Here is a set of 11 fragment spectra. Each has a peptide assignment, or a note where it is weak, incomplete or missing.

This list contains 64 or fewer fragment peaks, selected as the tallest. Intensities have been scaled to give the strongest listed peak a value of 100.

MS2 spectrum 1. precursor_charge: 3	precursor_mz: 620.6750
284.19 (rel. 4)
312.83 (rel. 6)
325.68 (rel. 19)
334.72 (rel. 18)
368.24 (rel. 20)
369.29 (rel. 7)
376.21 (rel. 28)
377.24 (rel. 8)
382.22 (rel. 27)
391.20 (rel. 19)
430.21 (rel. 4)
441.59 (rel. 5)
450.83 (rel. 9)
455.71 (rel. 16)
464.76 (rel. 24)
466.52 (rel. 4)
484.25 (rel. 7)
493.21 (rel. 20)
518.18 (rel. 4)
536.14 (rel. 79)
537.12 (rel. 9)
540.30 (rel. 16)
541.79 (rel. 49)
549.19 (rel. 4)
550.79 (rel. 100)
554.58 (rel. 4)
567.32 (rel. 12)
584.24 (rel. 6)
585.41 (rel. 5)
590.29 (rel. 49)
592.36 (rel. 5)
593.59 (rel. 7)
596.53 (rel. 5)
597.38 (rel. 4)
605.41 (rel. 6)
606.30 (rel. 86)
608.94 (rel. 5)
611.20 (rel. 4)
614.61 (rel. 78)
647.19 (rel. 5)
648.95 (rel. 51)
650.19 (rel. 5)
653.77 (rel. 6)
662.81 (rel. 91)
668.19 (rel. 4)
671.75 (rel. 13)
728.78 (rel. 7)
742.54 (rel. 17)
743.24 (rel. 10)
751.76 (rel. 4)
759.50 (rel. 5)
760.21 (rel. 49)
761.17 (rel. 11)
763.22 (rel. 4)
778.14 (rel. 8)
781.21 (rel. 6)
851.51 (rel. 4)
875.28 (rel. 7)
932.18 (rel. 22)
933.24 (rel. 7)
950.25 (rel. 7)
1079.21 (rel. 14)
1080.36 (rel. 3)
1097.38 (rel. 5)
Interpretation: [+229.1629]-SLHTLFGD[-18.0106]ELC[+57.0215]K[+229.1629]
Est. probability: 50%
Other possibilities: [+229.1629]-SLHTLFGDE[-18.0106]LC[+57.0215]K[+229.1629] (confidence 35%)
Peak annotations (top candidate): 334.72 -> b4^2 | 376.21 -> y1 | 377.24 -> y1 13C | 391.20 -> b5^2 | 430.21 -> b2 | 455.71 -> b6-18^2 | 464.76 -> b6^2 | 466.52 -> y6^2 | 493.21 -> b7^2 | 518.18 -> y2-18 | 536.14 -> y2 | 537.12 -> y2 13C | 540.30 -> y7^2 | 541.79 -> b8^2 | 549.19 -> b3-18 | 567.32 -> b3 | 596.53 -> y8^2 | 606.30 -> b9^2 | 614.61 -> parent-18^3 | 647.19 -> y9^2 | 648.95 -> y3 | 662.81 -> b10^2 | 668.19 -> b4 | 742.54 -> b11^2 | 760.21 -> y4-18 | 761.17 -> y4-18 13C | 778.14 -> y4 | 781.21 -> b5 | 875.28 -> y5 | 932.18 -> y6 | 933.24 -> y6 13C | 1079.21 -> y7 | 1080.36 -> y7 13C

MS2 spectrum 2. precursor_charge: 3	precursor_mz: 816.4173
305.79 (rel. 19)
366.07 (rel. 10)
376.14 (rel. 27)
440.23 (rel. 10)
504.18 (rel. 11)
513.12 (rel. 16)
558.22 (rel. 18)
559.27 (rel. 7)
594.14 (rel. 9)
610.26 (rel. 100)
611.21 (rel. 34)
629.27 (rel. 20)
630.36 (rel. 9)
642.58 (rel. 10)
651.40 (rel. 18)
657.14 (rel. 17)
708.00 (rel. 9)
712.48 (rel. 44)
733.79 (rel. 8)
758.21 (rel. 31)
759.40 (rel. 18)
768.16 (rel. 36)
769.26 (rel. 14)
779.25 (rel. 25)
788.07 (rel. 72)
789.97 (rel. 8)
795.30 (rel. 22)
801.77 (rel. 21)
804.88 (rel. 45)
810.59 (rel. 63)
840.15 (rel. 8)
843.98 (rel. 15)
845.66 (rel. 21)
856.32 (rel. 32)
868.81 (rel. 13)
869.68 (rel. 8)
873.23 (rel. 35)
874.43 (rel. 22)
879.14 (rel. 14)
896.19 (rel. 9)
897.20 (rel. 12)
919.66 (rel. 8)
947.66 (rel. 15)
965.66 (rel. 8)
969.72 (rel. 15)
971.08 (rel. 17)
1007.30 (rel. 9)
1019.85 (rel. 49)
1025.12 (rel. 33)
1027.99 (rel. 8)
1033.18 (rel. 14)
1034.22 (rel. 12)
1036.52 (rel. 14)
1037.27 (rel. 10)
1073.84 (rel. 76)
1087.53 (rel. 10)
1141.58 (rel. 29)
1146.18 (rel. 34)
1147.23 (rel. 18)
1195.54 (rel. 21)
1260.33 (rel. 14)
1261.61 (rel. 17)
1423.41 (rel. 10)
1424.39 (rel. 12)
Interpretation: [+229.1629]-AASVAEN[+0.9840]C[+57.0215]INYQQGTPHK[+229.1629]
Est. probability: 95%
Mods: a TMT 6/10/11-plex tag on the N-terminus, deamidation on N7, carbamidomethylation on C8 and a TMT 6/10/11-plex tag on K18 | Residues whose order the peaks leave open: A2-V4
Peak annotations: 305.79 -> y3^2 | 376.14 -> y1 | 513.12 -> y2 | 558.22 -> b4 | 559.27 -> b4 13C | 594.14 -> y8^2 | 610.26 -> y3 | 611.21 -> y3 13C | 629.27 -> b5 | 630.36 -> b5 13C | 651.40 -> y9^2 | 708.00 -> y10^2 | 712.48 -> b11^2 | 758.21 -> b6 | 759.40 -> b6 13C | 768.16 -> y5 | 769.26 -> y5 13C | 788.07 -> y11^2 | 810.59 -> parent-18^3 | 840.15 -> b13^2 | 845.66 -> y12^2 | 856.32 -> b7-17 | 868.81 -> b14^2 | 873.23 -> b7 | 874.43 -> b7 13C | 896.19 -> y6 | 919.66 -> b15^2 | 1007.30 -> y7-17 | 1033.18 -> b8 | 1036.52 -> b17^2 | 1073.84 -> y17^2 | 1146.18 -> b9 | 1147.23 -> b9 13C | 1260.33 -> b10 | 1423.41 -> b11

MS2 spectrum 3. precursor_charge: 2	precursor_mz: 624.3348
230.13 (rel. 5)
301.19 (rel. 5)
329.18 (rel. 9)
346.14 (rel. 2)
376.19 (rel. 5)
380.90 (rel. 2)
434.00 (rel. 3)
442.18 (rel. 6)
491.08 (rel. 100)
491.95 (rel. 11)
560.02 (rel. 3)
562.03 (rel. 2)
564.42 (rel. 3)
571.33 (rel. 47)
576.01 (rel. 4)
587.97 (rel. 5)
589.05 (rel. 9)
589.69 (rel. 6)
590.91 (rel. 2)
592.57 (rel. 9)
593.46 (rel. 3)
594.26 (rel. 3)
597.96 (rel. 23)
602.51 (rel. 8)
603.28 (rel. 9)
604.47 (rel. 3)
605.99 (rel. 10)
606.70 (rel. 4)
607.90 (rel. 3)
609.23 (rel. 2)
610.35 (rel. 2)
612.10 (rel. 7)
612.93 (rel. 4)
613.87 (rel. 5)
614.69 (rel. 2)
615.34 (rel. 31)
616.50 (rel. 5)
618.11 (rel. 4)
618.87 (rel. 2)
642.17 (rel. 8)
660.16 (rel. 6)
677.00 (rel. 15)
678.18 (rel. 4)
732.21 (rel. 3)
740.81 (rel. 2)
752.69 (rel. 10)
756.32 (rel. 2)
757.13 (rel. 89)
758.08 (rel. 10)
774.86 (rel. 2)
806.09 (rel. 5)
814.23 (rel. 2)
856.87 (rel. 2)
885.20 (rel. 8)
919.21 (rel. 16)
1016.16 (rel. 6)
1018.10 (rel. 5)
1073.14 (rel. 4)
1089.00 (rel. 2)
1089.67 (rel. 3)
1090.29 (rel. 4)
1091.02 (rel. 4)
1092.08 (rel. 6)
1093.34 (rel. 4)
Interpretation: [+229.1629]-VLEAN[+0.9840]GAMGR
Est. probability: 98%
Mods: a TMT 6/10/11-plex tag on the N-terminus and deamidation on N5 | Residues whose order the peaks leave open: G9-R10
Peak annotations: 329.18 -> b1 | 434.00 -> y4 | 442.18 -> b2 | 491.08 -> y5 | 491.95 -> y5 13C | 571.33 -> b3 | 589.05 -> y6-17 | 605.99 -> y6 | 615.34 -> parent-18^2 | 642.17 -> b4 | 677.00 -> y7 | 678.18 -> y7 13C | 757.13 -> b5 | 758.08 -> b5 13C | 806.09 -> y8 | 814.23 -> b6 | 885.20 -> b7 | 919.21 -> y9 | 1016.16 -> b8

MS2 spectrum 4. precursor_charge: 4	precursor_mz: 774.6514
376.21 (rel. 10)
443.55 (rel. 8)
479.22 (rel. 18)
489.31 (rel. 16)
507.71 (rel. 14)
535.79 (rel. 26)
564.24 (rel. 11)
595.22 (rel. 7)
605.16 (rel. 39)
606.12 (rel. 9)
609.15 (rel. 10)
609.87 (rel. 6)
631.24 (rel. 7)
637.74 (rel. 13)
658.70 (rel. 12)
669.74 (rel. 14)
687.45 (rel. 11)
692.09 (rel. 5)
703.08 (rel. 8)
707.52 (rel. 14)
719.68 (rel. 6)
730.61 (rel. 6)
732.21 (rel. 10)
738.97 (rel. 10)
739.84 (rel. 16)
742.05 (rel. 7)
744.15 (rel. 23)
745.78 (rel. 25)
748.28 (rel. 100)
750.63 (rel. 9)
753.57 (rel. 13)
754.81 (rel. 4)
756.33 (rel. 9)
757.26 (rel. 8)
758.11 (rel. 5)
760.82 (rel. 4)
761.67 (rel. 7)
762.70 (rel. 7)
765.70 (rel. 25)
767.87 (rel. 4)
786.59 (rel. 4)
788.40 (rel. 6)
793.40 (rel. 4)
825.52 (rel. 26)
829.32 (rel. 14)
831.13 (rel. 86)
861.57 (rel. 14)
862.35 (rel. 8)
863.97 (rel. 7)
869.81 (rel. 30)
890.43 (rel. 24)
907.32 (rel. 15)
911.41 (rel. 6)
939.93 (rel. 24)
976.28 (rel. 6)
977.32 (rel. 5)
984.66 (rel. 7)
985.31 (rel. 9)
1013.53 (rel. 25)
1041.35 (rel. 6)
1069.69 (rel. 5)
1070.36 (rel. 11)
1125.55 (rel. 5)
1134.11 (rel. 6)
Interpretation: [+229.1629]-YPDSHQLFVGNLPH[+57.0215]DIDENELK[+229.1629]
Est. probability: 60%
Other possibilities: [+229.1629]-YPDSHQLFVGNLPHD[+57.0215]IDENELK[+229.1629] (confidence 10%)
Peak annotations (top candidate): 376.21 -> y1 | 479.22 -> b6^2 | 489.31 -> y2 | 535.79 -> b7^2 | 605.16 -> b3 | 606.12 -> b3 13C | 658.70 -> b9^2 | 687.45 -> b10^2 | 707.52 -> b16^3 | 732.21 -> y4 | 745.78 -> b17^3 | 748.28 -> y10^2 | 829.32 -> b5 | 831.13 -> y19^3 | 861.57 -> y5 | 869.81 -> b20^3 or y20^3 | 890.43 -> y13^2 | 939.93 -> y14^2 | 976.28 -> y6 | 977.32 -> y6 13C | 1013.53 -> y15^2 | 1070.36 -> b7 or y16^2 | 1134.11 -> y17^2

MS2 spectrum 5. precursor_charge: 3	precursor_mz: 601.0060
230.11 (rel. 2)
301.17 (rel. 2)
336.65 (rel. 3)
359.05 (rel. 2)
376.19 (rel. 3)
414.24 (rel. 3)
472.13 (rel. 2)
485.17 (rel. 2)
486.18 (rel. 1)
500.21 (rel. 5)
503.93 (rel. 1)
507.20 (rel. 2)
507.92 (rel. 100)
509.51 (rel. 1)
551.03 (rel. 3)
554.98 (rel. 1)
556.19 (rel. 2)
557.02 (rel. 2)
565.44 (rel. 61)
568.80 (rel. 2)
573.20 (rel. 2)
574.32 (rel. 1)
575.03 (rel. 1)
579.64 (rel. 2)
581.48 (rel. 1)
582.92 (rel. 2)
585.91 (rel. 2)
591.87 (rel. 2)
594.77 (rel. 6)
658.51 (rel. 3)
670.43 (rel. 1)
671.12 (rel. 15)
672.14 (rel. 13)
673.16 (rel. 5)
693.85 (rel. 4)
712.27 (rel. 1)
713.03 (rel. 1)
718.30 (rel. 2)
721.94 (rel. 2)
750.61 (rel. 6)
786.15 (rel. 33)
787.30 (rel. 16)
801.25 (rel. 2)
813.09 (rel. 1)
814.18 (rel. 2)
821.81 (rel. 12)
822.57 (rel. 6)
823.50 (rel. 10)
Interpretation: [+229.1629]-ALAADDGREPAQK[+229.1629] as its M+1 isotope
Est. probability: 99%
Mods: a TMT 6/10/11-plex tag on the N-terminus and a TMT 6/10/11-plex tag on K13 | Residues whose order the peaks leave open: A1-L2, A4-D5, G7-R8, E9-Q12
Peak annotations: 376.19 -> y1 | 414.24 -> b2 | 485.17 -> b3 | 500.21 -> b8^2 | 507.92 -> y7^2 | 565.44 -> y8^2 | 594.77 -> parent-18^3 | 658.51 -> y10^2 | 671.12 -> b5 | 693.85 -> y11^2 | 786.15 -> b6 | 787.30 -> b6 13C

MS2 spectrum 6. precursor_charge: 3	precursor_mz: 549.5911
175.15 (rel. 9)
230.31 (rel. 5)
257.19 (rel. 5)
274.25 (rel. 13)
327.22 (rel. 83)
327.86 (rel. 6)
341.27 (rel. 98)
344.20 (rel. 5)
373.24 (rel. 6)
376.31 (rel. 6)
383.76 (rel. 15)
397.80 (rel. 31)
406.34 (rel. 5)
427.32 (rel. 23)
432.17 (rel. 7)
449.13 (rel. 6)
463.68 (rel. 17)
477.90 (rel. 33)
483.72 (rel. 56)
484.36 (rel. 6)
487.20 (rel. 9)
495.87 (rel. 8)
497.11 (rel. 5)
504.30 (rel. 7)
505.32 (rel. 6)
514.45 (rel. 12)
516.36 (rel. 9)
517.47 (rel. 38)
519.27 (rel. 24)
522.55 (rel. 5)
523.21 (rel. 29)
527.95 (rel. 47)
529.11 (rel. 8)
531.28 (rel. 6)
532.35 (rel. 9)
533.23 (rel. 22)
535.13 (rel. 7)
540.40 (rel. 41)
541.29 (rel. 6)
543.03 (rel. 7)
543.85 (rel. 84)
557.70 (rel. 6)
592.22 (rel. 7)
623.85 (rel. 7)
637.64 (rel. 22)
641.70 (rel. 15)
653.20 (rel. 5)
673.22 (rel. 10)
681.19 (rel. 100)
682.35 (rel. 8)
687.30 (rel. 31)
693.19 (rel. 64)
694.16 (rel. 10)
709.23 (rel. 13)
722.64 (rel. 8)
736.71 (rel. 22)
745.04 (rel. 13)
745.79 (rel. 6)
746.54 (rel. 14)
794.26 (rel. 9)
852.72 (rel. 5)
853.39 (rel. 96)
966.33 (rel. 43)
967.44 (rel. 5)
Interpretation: [+229.1629]-PC[+57.0215]GHLC[+57.0215]C[+57.0215]C[+57.0215]VVR
Est. probability: 99%
Mods: a TMT 6/10/11-plex tag on the N-terminus, carbamidomethylation on C2, carbamidomethylation on C6, carbamidomethylation on C7 and carbamidomethylation on C8 | Residues whose order the peaks leave open: G3-H4
Peak annotations: 175.15 -> y1 | 274.25 -> y2 | 327.22 -> b1 | 341.27 -> b4^2 | 373.24 -> y3 | 397.80 -> b5^2 | 427.32 -> y6^2 | 477.90 -> b6^2 | 483.72 -> y7^2 | 487.20 -> b2 | 533.23 -> y4 | 543.85 -> parent-18^3 | 557.70 -> b7^2 | 637.64 -> b8^2 | 653.20 -> a4 | 681.19 -> b4 | 682.35 -> b4 13C | 687.30 -> b9^2 | 693.19 -> y5 | 694.16 -> y5 13C | 736.71 -> b10^2 | 794.26 -> b5 | 853.39 -> y6 | 966.33 -> y7 | 967.44 -> y7 13C

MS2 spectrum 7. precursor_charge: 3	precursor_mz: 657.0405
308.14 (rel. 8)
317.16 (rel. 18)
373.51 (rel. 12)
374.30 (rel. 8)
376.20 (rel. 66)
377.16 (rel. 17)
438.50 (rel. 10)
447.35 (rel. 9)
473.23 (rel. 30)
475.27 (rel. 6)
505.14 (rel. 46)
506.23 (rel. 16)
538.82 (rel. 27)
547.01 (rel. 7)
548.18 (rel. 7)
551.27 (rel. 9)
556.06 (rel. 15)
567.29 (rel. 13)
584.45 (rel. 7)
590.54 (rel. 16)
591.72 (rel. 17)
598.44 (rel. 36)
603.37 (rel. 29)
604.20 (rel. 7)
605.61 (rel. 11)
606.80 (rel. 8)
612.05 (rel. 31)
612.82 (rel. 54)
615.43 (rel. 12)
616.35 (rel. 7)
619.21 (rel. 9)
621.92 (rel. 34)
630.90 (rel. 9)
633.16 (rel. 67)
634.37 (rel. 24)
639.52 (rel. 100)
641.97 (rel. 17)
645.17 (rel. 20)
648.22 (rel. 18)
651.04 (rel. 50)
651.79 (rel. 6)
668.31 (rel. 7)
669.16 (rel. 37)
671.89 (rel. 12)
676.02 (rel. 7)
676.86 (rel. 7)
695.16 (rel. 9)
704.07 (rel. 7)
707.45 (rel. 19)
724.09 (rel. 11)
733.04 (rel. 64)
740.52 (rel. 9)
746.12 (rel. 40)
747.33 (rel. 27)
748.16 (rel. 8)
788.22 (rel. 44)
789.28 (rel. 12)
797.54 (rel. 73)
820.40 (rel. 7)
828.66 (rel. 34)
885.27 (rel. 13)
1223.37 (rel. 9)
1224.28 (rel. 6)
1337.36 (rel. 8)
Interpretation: ISINQALQHAFIQEK[+229.1629]
Est. probability: 99%
Mods: a TMT 6/10/11-plex tag on K15 | Residues whose order the peaks leave open: N4-Q5, H9-A10
Peak annotations: 317.16 -> y3^2 | 373.51 -> y4^2 | 376.20 -> y1 | 377.16 -> y1 13C | 447.35 -> y5^2 | 505.14 -> y2 | 506.23 -> y2 13C | 538.82 -> b10^2 | 551.27 -> y7^2 | 556.06 -> b5 | 590.54 -> y13^3 | 603.37 -> b11-18^2 | 612.82 -> b11^2 | 615.43 -> y8^2 | 619.21 -> y14^3 | 633.16 -> y3 | 651.04 -> parent-18^3 | 669.16 -> b12^2 | 671.89 -> y9^2 | 707.45 -> y10^2 | 733.04 -> b13^2 | 746.12 -> y4 | 788.22 -> b14-18^2 | 797.54 -> b14^2 | 828.66 -> y12^2 | 885.27 -> y13^2 | 1223.37 -> b11 | 1224.28 -> b11 13C

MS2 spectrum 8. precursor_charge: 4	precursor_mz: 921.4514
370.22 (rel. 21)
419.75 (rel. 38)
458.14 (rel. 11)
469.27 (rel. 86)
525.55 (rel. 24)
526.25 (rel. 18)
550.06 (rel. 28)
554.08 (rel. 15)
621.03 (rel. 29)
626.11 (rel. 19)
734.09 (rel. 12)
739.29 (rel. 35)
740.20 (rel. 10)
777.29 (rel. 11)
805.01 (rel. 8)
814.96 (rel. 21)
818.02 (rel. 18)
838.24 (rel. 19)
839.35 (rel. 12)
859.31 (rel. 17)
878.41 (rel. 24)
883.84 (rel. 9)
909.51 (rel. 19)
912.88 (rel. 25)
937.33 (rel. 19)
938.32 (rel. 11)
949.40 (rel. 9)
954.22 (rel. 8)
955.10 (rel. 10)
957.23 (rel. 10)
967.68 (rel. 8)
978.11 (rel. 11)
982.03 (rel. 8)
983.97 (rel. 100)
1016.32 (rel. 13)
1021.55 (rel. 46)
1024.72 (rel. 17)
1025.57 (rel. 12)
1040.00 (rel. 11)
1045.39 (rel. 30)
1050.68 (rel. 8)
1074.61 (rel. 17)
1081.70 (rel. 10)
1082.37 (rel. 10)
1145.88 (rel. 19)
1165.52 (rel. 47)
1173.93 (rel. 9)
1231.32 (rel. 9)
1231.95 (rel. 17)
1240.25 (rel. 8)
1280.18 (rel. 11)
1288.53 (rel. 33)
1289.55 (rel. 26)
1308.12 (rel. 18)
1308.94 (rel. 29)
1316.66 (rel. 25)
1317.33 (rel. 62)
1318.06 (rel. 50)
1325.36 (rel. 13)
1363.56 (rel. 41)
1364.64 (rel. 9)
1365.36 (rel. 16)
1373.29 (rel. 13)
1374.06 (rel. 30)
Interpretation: [+229.1629]-NNPAIVVIGNN[+0.9840]GQINYDHQNDGATQALASC[+57.0215]QR
Est. probability: 75%
Other possibilities: [+229.1629]-NNPAIVVIGN[+0.9840]NGQINYDHQNDGATQALASC[+57.0215]QR (confidence 15%)
Peak annotations (top candidate): 419.75 -> b6^2 | 458.14 -> b2 | 469.27 -> b7^2 | 550.06 -> y4 | 621.03 -> y5 | 626.11 -> b4 | 734.09 -> y6 | 739.29 -> b5 | 740.20 -> b5 13C | 805.01 -> y7 | 838.24 -> b6 | 839.35 -> b6 13C | 859.31 -> y23^3 | 878.41 -> y24^3 | 937.33 -> b7 | 938.32 -> b7 13C | 967.68 -> y17^2 | 982.03 -> y27^3 | 1024.72 -> y18^2 | 1082.37 -> b18^2 | 1173.93 -> y21^2 | 1231.32 -> y22^2 | 1288.53 -> y23^2 | 1317.33 -> y24^2 | 1325.36 -> b23^2 | 1373.29 -> y25^2 or y13-18

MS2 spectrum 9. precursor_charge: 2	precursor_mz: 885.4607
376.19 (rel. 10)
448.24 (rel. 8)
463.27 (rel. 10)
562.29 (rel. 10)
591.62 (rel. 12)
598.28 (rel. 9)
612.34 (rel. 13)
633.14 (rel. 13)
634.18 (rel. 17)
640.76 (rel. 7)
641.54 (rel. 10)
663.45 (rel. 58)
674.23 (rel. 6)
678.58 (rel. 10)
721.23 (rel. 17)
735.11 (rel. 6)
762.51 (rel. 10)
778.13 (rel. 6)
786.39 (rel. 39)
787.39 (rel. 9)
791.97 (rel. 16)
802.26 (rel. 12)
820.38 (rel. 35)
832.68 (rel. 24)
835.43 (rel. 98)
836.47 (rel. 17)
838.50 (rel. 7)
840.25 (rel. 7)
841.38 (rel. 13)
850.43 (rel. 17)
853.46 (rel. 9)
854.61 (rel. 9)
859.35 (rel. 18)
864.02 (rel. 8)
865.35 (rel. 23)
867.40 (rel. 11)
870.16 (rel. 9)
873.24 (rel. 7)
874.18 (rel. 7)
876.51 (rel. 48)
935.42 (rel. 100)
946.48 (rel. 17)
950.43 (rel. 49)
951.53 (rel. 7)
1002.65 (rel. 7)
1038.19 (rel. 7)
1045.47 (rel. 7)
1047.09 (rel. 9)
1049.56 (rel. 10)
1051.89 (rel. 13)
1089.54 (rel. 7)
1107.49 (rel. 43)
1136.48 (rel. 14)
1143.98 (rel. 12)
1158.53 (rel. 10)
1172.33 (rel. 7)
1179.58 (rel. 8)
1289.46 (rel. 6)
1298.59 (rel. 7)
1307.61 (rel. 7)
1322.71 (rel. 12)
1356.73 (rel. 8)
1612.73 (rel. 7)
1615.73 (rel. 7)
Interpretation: [+229.1629]-SMWSVN[+0.9840]GDSISK[+229.1629]
Est. probability: 99%
Mods: a TMT 6/10/11-plex tag on the N-terminus, deamidation on N6 and a TMT 6/10/11-plex tag on K12 | Residues whose order the peaks leave open: S1-M2, G7-D8, S9-I10
Peak annotations: 376.19 -> y1 | 448.24 -> b2 | 463.27 -> y2 | 634.18 -> b3 | 663.45 -> y4 | 721.23 -> b4 | 802.26 -> b5-18 | 820.38 -> b5 | 835.43 -> y6 | 836.47 -> y6 13C | 876.51 -> parent-18^2 | 935.42 -> b6 | 950.43 -> y7 | 951.53 -> y7 13C | 1049.56 -> y8 | 1089.54 -> b8-18 | 1107.49 -> b8 | 1136.48 -> y9 | 1289.46 -> b10-18 | 1307.61 -> b10 | 1322.71 -> y10

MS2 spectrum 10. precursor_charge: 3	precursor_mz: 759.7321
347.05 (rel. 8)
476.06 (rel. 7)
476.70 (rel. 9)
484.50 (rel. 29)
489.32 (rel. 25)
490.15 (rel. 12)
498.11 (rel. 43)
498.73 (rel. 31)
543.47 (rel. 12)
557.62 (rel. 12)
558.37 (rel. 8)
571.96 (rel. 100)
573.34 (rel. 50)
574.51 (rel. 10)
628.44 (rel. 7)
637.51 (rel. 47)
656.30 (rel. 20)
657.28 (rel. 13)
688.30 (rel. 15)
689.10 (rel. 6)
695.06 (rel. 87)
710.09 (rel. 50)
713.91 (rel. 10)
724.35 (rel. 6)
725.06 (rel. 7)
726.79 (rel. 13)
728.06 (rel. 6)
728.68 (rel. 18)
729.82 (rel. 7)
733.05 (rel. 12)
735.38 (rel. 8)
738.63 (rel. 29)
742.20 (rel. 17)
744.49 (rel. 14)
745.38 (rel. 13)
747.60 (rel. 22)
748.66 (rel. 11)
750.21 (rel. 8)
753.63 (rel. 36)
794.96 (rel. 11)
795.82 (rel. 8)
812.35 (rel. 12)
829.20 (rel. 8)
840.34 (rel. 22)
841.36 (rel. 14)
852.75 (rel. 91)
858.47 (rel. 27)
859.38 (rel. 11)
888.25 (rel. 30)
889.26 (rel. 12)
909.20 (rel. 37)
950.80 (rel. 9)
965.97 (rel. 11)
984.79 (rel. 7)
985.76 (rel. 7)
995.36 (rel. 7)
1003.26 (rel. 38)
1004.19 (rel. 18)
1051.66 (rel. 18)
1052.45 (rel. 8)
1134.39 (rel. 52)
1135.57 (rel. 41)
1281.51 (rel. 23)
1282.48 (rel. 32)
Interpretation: [+229.1629]-TVLLTTHFMDEADLLGDR as its M+1 isotope
Est. probability: 99%
Mods: a TMT 6/10/11-plex tag on the N-terminus | Residues whose order the peaks leave open: T1-L3, E11-A12, G16-D17
Peak annotations: 347.05 -> y3 | 498.11 -> b7^2 | 543.47 -> b3 | 571.96 -> b8^2 | 573.34 -> y5 | 574.51 -> y5 13C | 637.51 -> b9^2 | 656.30 -> b4 | 688.30 -> y6 | 695.06 -> b10^2 | 710.09 -> y12^2 | 742.20 -> y7-17 | 753.63 -> parent-18^3 | 794.96 -> b12^2 | 840.34 -> b6-18 | 841.36 -> b6-18 13C | 852.75 -> b13^2 | 858.47 -> b6 | 859.38 -> b6 13C | 888.25 -> y8 | 889.26 -> y8 13C | 909.20 -> b14^2 | 965.97 -> b15^2 | 995.36 -> b7 | 1003.26 -> y9 | 1004.19 -> y9 13C | 1051.66 -> b17^2 | 1134.39 -> y10 | 1135.57 -> y10 13C | 1281.51 -> y11

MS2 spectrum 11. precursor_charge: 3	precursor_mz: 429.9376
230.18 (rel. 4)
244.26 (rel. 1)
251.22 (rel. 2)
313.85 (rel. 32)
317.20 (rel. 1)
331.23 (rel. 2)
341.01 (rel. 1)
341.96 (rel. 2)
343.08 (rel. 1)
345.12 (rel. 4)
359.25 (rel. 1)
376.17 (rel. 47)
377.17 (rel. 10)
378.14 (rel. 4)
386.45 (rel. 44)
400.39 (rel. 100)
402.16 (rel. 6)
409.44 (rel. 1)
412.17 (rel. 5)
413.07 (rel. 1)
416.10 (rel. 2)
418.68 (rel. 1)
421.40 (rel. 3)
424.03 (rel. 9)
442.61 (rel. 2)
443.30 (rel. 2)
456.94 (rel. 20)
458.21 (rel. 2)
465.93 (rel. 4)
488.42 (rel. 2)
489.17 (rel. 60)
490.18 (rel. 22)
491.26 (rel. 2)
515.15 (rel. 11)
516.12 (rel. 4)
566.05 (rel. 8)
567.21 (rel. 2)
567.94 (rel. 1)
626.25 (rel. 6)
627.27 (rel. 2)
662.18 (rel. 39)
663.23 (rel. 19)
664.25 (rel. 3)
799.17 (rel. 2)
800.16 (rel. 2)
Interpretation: [+229.1629]-TRSSHLK[+229.1629] as its M+1 isotope
Est. probability: 90%
Mods: a TMT 6/10/11-plex tag on the N-terminus and a TMT 6/10/11-plex tag on K7 | Residues whose order the peaks leave open: T1-S4
Peak annotations: 376.17 -> y1 | 377.17 -> y1 13C | 489.17 -> y2 | 490.18 -> y2 13C | 626.25 -> y3 | 627.27 -> y3 13C

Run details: The sample is from Mus musculus. Protein digestion was performed with trypsin. Fragmentation by CID. MS2 resolution: low (0.5 m/z tolerance).